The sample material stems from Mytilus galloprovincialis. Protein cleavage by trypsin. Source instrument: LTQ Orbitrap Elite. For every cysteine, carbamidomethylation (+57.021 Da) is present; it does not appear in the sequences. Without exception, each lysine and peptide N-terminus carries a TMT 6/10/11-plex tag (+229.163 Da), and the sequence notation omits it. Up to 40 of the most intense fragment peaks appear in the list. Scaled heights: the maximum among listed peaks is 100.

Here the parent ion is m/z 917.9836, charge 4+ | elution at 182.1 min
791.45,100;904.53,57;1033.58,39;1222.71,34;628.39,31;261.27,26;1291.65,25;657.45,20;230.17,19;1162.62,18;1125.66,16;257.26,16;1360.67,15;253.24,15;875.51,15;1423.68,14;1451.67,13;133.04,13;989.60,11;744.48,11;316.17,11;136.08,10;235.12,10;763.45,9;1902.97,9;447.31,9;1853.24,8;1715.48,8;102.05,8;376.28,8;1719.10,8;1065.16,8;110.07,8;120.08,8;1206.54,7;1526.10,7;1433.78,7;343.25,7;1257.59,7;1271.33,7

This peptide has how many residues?
28 amino acid residues.

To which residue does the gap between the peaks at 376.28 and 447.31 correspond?
With a residue mass of 71.04, alanine (A) matches the gap of 71.03.

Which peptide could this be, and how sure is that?
#1 LVGEYIEEECISPAFITEHPHIMSPLAK (0.99)

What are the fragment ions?
immonium E	102.05
immonium H	110.07
immonium F	120.08
immonium C(cam)	133.04
immonium Y	136.08
whole tag	230.17
internal-HP	235.12
internal-PAF	316.17
b1	343.25
y1	376.28
y2	447.31
b4	628.39
y4	657.45
y5	744.48
a5	763.45
b5	791.45
y6	875.51
b6	904.53
b7	1033.58
y8	1125.66
b8	1162.62
y9	1222.71
b9	1291.65
b10	1451.67

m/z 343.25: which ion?
Assignment for m/z 343.25: b1, i.e. the first residue (L), charge 1+.

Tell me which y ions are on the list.
y1, y2, y4, y5, y6, y8 and y9.

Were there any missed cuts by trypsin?
No site was missed.